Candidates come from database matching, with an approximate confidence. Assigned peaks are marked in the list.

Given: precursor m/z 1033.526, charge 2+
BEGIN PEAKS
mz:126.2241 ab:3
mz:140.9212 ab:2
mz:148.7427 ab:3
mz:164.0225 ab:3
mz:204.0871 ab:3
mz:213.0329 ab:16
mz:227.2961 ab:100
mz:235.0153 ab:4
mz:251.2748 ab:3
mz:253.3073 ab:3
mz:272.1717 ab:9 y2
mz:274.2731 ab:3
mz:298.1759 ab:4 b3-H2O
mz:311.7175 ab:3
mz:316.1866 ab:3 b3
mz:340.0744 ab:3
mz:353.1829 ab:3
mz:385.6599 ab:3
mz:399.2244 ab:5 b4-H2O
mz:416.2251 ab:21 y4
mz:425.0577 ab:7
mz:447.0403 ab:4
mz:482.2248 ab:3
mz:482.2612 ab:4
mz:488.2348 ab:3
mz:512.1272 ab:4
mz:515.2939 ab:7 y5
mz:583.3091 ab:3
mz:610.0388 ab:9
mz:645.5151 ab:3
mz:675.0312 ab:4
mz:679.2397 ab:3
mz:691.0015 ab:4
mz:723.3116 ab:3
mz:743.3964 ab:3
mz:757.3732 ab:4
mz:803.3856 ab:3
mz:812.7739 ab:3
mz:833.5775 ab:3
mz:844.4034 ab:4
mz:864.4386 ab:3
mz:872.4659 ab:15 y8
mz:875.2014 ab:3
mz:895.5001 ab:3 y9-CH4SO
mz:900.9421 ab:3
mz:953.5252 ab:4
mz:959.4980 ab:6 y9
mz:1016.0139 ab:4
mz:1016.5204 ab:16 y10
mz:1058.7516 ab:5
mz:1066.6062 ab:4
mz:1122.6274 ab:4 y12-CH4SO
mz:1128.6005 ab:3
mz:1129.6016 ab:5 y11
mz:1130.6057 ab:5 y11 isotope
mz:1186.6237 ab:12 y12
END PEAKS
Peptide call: ITTTTTSSSGLGSPM[Oxidation]IVGSPR [70%] or ITTTTTSSSGLGSP[Oxidation]MIVGSPR [20%]
Protein match: Myeloid-associated differentiation marker (MYADM, Q96S97); Protein's organism: Homo sapiens

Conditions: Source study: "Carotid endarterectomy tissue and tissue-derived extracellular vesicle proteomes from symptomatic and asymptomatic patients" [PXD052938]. The sample originates from Homo sapiens. Tissue was pulverised and extracted in RIPA buffer. EVs were isolated by collagenase digestion, size exclusion chromatography and density gradient ultracentrifugation. Digestion used the PreOmics iST kit (Lys-C/trypsin). Label-free LC-MS/MS was run on an Orbitrap Exploris 480. Protease: trypsin. Mass spectrometer: Orbitrap Exploris 480. Fragmentation method: HCD.